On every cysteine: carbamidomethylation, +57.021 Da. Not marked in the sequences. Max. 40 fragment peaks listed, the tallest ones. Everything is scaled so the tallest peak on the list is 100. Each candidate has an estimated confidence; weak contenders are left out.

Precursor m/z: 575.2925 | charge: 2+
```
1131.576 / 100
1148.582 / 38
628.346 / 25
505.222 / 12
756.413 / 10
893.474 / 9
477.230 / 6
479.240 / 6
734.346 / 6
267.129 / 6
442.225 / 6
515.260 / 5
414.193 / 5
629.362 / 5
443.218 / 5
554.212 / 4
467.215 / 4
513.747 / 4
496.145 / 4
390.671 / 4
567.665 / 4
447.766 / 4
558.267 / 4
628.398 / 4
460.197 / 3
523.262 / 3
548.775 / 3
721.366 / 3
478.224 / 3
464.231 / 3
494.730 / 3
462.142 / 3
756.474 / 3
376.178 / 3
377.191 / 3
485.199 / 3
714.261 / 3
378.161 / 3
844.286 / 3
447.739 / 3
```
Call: QQHQPEQVR
Confidence: 55%
Neutral mass: 1148.570 Da
Fragment ions:
  628.346 y5+
  756.413 y6+
  893.474 y7+
  376.178 b3-H2O+
  505.222 b4-NH3+
  479.240 b8-H2O++

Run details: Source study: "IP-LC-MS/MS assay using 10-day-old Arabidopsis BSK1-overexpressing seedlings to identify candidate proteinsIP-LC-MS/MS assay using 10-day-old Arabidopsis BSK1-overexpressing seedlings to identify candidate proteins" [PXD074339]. Biological source: Arabidopsis thaliana. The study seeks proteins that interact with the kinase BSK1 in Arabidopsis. Conditions of this sample: material: seedlings; time: 10 days; extract: anti-GFP immunoprecipitation. The digest was prepared with trypsin. The instrument was timsTOF Pro, and the fragmentation method was CID.